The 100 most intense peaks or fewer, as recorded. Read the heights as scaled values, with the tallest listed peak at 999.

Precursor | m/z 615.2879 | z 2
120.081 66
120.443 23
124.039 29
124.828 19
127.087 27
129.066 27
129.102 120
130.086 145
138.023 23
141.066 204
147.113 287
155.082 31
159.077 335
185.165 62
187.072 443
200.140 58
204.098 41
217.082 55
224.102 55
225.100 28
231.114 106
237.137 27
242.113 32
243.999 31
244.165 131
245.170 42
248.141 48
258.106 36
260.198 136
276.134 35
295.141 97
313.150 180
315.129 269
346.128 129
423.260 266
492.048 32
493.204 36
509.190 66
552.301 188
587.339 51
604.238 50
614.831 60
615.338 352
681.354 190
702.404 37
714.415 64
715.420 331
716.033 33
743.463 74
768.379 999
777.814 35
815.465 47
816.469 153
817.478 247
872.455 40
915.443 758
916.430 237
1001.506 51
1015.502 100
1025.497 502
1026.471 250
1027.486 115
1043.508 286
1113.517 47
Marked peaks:
| m/z | ion |
|---|---|
| 147.113 | y1 +K |
| 260.198 | y2 +L |
| 423.260 | y3 +Y |
| 552.301 | y4 +E |
| 681.354 | y5 +E |
| 768.379 | y6 +S |
| 915.443 | y7 +F |
| 1043.508 | y8 +Q |
| 187.072 | b2 +GE |
| 315.129 | b3 +Q |
| 129.102 | y1-H2O |
| 130.086 | y1-NH3 |
| 1025.497 | y8-H2O |
| 1026.471 | y8-NH3 |
| 159.077 | a2 |
| 217.082 | internal SE |
| 248.141 | internal QF-CO |
| 276.134 | internal QF |
| 346.128 | internal SEE |
| 509.190 | internal SEEY |
| 120.081 | Imm-F |
Interpretation: GEQFSEEYLK
Certainty: 0.99
PTMs: none
Elemental formula: C55H80N12O20
Calculated mass: 1228.5612 Da
From protein: Uncharacterized protein LOC113499552 (LOC113499552, A0A7E5W5V6)
Protein positions: 39-48

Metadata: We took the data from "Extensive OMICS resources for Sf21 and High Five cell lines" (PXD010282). Species in the dataset: Spodoptera frugiperda and Trichoplusia ni. Conditions of this sample: strain: High Five; material: cells; extract: tryptic peptides, high pH reversed-phase prefractionated; method: MaxQuant Andromeda peak list, HCD FTMS. Digestion of the proteins employed trypsin. Processing: isotope clusters collapsed and converted to charge 1; other peaks left as measured.